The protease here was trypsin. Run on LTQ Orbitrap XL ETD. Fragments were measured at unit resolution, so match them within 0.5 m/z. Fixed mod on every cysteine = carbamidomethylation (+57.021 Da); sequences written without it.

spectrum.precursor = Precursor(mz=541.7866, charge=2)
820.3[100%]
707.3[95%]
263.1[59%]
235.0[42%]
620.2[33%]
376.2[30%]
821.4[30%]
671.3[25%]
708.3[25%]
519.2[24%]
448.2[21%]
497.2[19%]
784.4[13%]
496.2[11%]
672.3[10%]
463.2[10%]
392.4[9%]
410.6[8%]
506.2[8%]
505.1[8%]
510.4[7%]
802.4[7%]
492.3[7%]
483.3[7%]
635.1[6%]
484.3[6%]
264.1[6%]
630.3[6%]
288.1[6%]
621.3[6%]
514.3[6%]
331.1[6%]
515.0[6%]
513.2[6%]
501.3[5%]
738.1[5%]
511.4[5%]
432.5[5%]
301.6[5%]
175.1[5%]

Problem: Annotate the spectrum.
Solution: 175.1 [y1]; 235.0 [a2]; 263.1 [b2]; 288.1 [y2]; 376.2 [b3]; 410.6 [y7++]; 448.2 [y3]; 463.2 [b4]; 492.3 [y8++]; 519.2 [y4]; 620.2 [y5]; 621.3 [y5 13C]; 707.3 [y6]; 708.3 [y6 13C]; 802.4 [y7-H2O]; 820.3 [y7]; 821.4 [y7 13C]

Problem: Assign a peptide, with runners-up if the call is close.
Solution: VYLSTACLR [0.99]

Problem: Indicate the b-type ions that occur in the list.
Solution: b2, b3 and b4.

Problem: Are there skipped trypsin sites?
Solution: It has none.

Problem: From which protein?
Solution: Aminoglycoside phosphotransferase domain-containing protein (C4B63_60g149, A0A2V2UYS6), residues 770 to 778.

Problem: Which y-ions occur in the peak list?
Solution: y1, y2, y3, y4, y5, y6, y7 and y8.